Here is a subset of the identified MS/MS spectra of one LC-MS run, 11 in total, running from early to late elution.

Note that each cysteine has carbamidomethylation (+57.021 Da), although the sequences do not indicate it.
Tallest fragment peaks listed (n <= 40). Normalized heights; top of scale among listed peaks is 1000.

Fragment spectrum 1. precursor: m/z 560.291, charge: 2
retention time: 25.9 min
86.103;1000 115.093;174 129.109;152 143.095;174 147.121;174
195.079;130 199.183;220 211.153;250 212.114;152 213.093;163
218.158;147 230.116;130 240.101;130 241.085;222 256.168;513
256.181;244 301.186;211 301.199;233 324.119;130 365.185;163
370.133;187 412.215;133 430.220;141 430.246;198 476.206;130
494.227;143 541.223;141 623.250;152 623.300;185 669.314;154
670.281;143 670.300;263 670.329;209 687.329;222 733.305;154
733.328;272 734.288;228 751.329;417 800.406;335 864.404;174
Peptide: AALIQEEM[+15.9949]AK
Estimated probability: 0.90
Peak identities: b_3 = 256.168; y_3-CH4SO = 301.186; y_3 = 365.185; y_4 = 494.227; y_6-CH4SO = 687.329; y_6 = 751.329; y_7 = 864.404

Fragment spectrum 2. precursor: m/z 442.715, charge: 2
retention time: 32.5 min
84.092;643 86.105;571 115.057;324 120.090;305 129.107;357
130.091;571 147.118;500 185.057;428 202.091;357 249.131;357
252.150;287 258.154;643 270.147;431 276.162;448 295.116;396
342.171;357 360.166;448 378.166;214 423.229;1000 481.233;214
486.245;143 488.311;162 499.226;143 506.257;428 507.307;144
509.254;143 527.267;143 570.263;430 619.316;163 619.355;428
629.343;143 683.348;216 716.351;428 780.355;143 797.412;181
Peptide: SNLM[+15.9949]FEK
Estimated probability: 0.90
Peak identities: b_2-NH3 = 185.057; y_5^2+ = 342.171; y_3 = 423.229; y_4 = 570.263; y_5 = 683.348; y_6-NH3 = 780.355

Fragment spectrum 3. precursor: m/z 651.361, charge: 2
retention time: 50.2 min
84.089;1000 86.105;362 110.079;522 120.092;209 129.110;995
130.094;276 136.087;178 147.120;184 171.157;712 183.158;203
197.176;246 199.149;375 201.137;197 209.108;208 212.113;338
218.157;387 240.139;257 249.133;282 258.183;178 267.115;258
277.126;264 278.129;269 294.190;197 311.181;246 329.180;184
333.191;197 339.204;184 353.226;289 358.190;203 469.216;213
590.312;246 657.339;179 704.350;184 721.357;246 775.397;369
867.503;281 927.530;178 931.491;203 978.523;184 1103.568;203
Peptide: VVASAVANGSLDAK
Estimated probability: 0.90
Organism: Helicobacter pylori
Peak identities: b_4-H2O = 339.204; y_6 = 590.312; y_7 = 704.350; y_8 = 775.397; y_12 = 1103.568

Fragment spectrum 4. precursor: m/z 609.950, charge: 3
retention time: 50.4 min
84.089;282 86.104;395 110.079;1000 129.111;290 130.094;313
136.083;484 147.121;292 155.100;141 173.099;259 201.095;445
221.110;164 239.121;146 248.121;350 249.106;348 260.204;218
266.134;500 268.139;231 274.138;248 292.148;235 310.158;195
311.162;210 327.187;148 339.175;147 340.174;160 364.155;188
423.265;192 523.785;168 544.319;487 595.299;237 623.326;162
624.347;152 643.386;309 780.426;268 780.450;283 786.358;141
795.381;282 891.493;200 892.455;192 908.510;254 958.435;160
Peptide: AEIDGDM[+15.9949]GDQHVGLQAR
Estimated probability: 0.90
Organism: Helicobacter pylori
Peak identities: y_5 = 544.319; y_6 = 643.386; y_7 = 780.450; y_8-NH3 = 891.493; y_8 = 908.510

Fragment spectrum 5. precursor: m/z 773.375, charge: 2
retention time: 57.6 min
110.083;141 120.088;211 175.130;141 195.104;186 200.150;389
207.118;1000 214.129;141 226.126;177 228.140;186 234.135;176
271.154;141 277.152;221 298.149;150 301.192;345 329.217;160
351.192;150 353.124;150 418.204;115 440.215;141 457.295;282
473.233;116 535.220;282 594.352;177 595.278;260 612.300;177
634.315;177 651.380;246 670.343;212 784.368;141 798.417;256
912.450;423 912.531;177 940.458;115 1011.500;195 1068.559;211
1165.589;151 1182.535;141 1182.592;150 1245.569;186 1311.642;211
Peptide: SFENGVNFGHRPGK
Estimated probability: 0.99
Organism: Helicobacter pylori
Peak identities: a_2 = 207.118; y_3 = 301.192; GHR internal = 351.192; y_4 = 457.295; b_5 = 535.220; y_5 = 594.352; y_6 = 651.380; y_10 = 1068.559; y_11-NH3 = 1165.589; y_11 = 1182.592; b_11 = 1245.569; y_12 = 1311.642

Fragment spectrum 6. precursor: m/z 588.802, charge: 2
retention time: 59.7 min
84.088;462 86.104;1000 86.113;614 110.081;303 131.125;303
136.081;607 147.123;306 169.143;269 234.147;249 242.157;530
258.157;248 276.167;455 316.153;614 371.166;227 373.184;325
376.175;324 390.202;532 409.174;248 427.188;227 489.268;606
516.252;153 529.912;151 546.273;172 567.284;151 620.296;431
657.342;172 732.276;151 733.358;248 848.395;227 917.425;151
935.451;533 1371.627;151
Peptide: IQSDLMVNEK
Estimated probability: 0.90
Organism: Helicobacter pylori
Peak identities: SDL internal = 316.153; y_3 = 390.202; b_4-NH3 = 427.188; y_4 = 489.268; y_5 = 620.296; y_8-H2O = 917.425; y_8 = 935.451

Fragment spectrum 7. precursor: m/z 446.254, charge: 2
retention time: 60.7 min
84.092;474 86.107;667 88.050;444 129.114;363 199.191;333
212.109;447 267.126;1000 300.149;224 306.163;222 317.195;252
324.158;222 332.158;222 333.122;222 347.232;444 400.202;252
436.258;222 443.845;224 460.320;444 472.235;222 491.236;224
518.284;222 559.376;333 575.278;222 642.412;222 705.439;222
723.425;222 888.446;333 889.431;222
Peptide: NAM[+15.9949]VLSLK
Estimated probability: 0.90
Organism: Helicobacter pylori
Peak identities: b_3 = 333.122; y_3 = 347.232; y_4 = 460.320; y_5 = 559.376

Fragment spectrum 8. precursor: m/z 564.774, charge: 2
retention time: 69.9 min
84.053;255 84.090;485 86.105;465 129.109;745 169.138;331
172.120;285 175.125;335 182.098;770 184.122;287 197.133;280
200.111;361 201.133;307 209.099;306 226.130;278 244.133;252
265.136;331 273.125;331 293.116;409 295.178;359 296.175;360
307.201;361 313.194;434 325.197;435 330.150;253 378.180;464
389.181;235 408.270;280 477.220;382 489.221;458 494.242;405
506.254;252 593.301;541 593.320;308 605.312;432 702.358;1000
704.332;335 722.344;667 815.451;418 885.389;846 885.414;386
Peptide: DKYEVFGDR
Estimated probability: 0.99
Organism: Helicobacter pylori
Peak identities: b_2 = 244.133; b_3-H2O = 389.181; y_4 = 494.242; y_5 = 593.301; y_6-H2O = 704.332; y_6 = 722.344; y_7 = 885.414

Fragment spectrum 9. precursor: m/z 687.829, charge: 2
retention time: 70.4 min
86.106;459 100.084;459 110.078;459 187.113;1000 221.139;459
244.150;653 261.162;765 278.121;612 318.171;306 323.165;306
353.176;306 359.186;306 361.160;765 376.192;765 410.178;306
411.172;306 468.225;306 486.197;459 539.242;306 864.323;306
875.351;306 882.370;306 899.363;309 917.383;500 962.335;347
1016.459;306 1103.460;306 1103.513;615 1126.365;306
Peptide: ATVSVNYTYDNK
Estimated probability: 0.90
Peak identities: b_4 = 359.186; y_4 = 539.242; y_7-H2O = 899.363; y_7 = 917.383; y_8 = 1016.459; y_9 = 1103.513

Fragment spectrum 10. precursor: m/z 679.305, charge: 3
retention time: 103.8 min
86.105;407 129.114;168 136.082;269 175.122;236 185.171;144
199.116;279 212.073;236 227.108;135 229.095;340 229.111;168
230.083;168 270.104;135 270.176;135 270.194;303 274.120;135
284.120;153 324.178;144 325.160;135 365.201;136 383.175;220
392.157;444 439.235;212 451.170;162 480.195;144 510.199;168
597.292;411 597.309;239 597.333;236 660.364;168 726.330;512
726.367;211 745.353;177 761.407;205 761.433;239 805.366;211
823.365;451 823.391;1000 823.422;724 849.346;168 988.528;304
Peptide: NNYYTASADNVPEGTTYR
Estimated probability: 0.90
Peak identities: imm. R = 129.114; b_2 = 229.095; b_3 = 392.157; y_3 = 439.235; y_5 = 597.292; y_6 = 726.330; y_7 = 823.391

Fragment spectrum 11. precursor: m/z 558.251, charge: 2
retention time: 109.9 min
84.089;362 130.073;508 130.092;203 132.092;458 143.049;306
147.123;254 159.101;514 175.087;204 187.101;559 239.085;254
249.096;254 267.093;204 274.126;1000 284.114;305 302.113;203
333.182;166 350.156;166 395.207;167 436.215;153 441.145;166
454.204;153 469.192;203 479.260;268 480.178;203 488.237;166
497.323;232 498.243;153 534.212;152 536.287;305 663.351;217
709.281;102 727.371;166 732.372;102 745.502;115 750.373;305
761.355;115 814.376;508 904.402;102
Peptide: DWSTM[+15.9949]NFAK
Estimated probability: 0.90
Organism: Helicobacter pylori
Peak identities: b_2 = 302.113; y_4 = 479.260; y_7-CH4SO = 750.373; y_7 = 814.376

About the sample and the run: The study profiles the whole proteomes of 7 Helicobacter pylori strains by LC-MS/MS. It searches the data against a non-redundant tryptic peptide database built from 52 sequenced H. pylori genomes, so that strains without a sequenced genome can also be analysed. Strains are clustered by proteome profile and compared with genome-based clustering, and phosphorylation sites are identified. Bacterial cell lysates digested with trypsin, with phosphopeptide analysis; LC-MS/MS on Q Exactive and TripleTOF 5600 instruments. Sample conditions: organism: Helicobacter pylori. Proteins were cut into peptides with trypsin.